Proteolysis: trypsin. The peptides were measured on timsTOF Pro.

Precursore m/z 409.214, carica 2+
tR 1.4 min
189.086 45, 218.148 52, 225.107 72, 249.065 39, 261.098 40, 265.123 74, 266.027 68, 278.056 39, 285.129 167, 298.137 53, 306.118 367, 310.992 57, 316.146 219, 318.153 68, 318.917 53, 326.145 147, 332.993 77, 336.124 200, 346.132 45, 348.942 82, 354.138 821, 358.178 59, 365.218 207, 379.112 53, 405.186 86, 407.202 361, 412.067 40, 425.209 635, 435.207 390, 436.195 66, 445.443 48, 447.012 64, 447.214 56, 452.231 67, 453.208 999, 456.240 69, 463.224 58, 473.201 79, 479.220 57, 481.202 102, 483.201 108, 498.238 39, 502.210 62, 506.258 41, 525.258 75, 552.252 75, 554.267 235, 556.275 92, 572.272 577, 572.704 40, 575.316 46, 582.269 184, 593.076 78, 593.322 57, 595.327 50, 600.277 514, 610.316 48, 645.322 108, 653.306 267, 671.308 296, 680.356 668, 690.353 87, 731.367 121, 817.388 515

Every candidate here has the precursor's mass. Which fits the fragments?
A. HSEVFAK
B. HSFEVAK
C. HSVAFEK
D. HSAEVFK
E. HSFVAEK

Answer A: HSEVFAK.

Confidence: 99%
Peak annotations: 453.208 [b4] | 354.138 [b3] | 680.356 [y6] | 425.209 [a4] | 600.277 [b5] | 671.308 [b6] | 653.306 [b6-H2O] | 316.146 [internal SEV] | 365.218 [y3] | 336.124 [b3-H2O] | 582.269 [b5-H2O] | 326.145 [a3] | 593.322 [y5] | 298.137 [internal SEV-H2O] | 218.148 [y2] | 575.316 [y5-H2O]